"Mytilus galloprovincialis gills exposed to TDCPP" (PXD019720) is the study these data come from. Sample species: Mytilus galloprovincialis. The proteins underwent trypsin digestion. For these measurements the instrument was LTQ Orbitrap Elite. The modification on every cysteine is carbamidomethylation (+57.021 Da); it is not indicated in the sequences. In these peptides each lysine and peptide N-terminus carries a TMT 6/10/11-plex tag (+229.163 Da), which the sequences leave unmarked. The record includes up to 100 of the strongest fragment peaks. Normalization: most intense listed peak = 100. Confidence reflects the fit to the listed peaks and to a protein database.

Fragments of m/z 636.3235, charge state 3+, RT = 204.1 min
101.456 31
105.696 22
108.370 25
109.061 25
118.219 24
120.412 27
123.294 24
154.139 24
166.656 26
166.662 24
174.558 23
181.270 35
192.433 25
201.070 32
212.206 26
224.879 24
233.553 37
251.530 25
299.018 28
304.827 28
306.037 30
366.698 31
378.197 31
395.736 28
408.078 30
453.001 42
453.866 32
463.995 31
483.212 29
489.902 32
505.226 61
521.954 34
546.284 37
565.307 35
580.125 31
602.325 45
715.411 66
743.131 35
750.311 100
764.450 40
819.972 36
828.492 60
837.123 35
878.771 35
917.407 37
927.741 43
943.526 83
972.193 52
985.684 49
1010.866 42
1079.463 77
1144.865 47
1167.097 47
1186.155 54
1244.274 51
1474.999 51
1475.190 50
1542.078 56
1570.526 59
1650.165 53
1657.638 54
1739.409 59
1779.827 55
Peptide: CDMNLTDLLGELQR (prob. 90%)
Elemental formula: C76[13C]4H136N21[15N]O27S2
Theoretical neutral mass: 1905.9491 Da
Precursor error: -0.2 ppm
Intensity explained: 20%
Backbone bonds with an ion: 6 of 13
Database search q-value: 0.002
Protein: Protein transport protein SEC23 (MGAL_10B000911, A0A8B6BZ28)
Residues: 243-256
Order not shown by the fragments: C1-D2, M3-N4, L5-T6, G10-R14
Marked peaks: 602.325 y5, 715.411 y6, 828.492 y7, 943.526 y8, 505.226 b2, 750.311 b4, 1079.463 b7